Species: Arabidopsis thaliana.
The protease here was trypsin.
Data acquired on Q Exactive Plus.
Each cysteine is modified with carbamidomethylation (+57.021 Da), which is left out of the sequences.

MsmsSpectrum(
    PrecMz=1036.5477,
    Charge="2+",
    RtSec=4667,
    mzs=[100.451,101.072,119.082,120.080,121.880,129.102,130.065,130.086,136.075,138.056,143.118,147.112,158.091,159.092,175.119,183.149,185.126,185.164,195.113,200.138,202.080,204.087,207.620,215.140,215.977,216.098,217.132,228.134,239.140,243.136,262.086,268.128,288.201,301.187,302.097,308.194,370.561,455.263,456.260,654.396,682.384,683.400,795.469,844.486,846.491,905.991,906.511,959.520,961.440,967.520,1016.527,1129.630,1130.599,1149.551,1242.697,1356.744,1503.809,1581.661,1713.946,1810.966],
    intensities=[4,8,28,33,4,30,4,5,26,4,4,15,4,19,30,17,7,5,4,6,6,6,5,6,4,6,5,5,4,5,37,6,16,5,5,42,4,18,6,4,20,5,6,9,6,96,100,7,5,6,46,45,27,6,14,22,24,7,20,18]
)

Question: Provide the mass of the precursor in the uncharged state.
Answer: Multiplying (m/z − 1.00728) by 2 gives a neutral mass of 2071.081 Da.

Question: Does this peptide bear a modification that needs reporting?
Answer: No.

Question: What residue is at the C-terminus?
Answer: It is arginine (R).

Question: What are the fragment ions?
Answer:
120.080 → F immonium
158.091 → y1-NH3
175.119 → y1
195.113 → int PP
200.138 → int NI-CO
215.140 → int TI
228.134 → int NI
262.086 → b2
288.201 → y2
308.194 → int PPI
455.263 → int PPIF
844.486 → y7
905.991 → y16++
959.520 → y8
1016.527 → y9
1129.630 → y10
1242.697 → y11
1356.744 → y12
1503.809 → y13
1713.946 → y15

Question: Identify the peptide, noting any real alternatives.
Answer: TCPPIFNIIGDTIVNELR (99%)

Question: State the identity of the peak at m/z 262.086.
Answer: That's b2 at m/z 262.086, in other words the first 2 residues (TC), charge 1+.

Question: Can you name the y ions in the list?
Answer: y1, y2, y7, y8, y9, y10, y11, y12, y13, y15 and y16.

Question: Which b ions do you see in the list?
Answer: b2.